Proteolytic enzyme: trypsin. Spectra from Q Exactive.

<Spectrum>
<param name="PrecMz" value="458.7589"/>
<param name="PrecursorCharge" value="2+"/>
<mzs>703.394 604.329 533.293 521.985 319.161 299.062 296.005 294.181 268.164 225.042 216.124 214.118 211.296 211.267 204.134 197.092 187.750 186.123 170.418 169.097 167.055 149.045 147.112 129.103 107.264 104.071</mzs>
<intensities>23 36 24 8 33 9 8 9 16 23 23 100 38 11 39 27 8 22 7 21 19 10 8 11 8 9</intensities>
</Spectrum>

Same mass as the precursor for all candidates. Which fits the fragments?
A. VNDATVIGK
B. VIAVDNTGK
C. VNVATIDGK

Answer: C
A count of matched b and y ions gives 4 for A, 2 for B and 7 for C.

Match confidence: 99%
Ions assigned: 147.11: y1; 204.13: y2; 319.16: y3; 533.29: y5; 604.33: y6; 703.39: y7; 214.12: b2; 129.10: y1-H2O; 197.09: b2-NH3; 186.12: a2